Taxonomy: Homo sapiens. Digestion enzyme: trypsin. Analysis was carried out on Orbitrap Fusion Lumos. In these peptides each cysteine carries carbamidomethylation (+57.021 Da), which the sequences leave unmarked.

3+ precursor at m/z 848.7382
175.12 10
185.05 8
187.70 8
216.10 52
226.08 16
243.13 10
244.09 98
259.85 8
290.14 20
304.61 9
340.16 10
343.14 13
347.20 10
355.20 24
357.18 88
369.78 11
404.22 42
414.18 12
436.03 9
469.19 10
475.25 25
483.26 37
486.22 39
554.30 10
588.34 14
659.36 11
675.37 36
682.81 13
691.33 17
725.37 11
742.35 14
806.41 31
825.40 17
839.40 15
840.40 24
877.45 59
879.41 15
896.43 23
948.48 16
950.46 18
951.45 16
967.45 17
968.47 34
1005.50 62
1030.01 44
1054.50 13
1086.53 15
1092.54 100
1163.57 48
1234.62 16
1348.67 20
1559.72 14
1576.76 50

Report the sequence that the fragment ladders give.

Neutral mass 2543.193 Da (precursor m/z 848.7382, 3+).

In the y series, reading runs from the C-terminus and begins at water plus a proton (19.018):
y(n) 347.20: +328.18 = a gap that this step does not resolve
y(n) 404.22: +57.02 = G
y(n) 475.25: +71.03 = A
y(n) 588.34: +113.09 = L/I
y(n) 675.37: +87.03 = S
y(n) 806.41: +131.04 = M
y(n) 877.45: +71.04 = A
y(n) 948.48: +71.03 = A
y(n) 1005.50: +57.02 = G
y(n) 1092.54: +87.04 = S
y(n) 1163.57: +71.03 = A
y(n) 1234.62: +71.05 = A
y(n) 1348.67: +114.05 = N
y(n) 1576.76: +228.09 = a mass that would fit M + P, or N + N
Spacing between the final y ion and MH+: 967.44 = a gap that this step does not resolve

b series, read from the N-terminus, starting from a proton (1.007):
b2 244.09: +243.08 = a mass that would fit D + Q, or E + N, or G + W
b3 357.18: +113.09 = L/I
b4 486.22: +129.04 = E
b(n) 840.40: +354.18 = a gap that this step does not resolve
b(n) 968.47: +128.07 = Q

The steps fix {243.08}LE{354.18}Q{228.09}NAASGAAMSLAG{328.18}, where a mass stands for residues that they leave open. Leu and Ile weigh the same, so both are written L.

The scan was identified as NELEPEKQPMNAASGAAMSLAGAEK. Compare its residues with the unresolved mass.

The gap of 243.08 is NE, calculated 243.086.
The gap of 354.18 is PEK, calculated 354.190.
The gap of 228.09 is PM, calculated 228.093.
The gap of 328.18 is AEK, calculated 328.175.
Whole peptide: calculated 2543.200 Da, measured 2543.193.

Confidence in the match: confident
Peak annotations:
216.10 → a2
226.08 → b2-H2O
243.13 → internal EL
244.09 → b2
340.16 → b3-NH3
343.14 → internal PMN
347.20 → y3
355.20 → internal PEK
357.18 → b3
404.22 → y4
414.18 → internal PMNA
469.19 → b4-NH3
475.25 → y5
483.26 → internal PEKQ
486.22 → b4
588.34 → y6
675.37 → y7
682.81 → b12-NH3²⁺
691.33 → b12²⁺
806.41 → y8
825.40 → b16-H2O²⁺
840.40 → b7
877.45 → y9
948.48 → y10
950.46 → b8-H2O
951.45 → b8-NH3
968.47 → b8
1005.50 → y11
1030.01 → y21²⁺
1092.54 → y12
1163.57 → y13
1234.62 → y14
1348.67 → y15
1559.72 → y17-NH3
1576.76 → y17